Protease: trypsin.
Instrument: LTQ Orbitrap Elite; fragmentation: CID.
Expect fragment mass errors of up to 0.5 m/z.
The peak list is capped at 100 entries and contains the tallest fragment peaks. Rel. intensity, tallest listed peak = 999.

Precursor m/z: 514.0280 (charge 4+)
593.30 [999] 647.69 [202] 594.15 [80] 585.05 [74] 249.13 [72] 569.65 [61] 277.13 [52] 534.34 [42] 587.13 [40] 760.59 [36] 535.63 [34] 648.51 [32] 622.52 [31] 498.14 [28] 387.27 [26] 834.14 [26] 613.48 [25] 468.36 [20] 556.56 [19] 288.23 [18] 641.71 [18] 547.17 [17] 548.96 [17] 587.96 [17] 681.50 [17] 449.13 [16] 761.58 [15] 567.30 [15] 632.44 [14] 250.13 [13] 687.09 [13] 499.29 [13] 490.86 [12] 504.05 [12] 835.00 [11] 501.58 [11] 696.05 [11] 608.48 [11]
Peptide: LYATMEK[+42.0106]HKEVFFVIR (confidence 55%); LYATMEKHK[+42.0106]EVFFVIR (confidence 40%)
These differ only in where the modification sits.
Measured neutral mass: 2052.083 Da
What each peak is under the best match: 593.30 is y14^3 | 647.69 is y15^3 | 249.13 is a2 | 277.13 is b2 | 534.34 is y4 | 760.59 is b12^2 | 535.63 is y12^3 | 387.27 is y3 | 834.14 is b13^2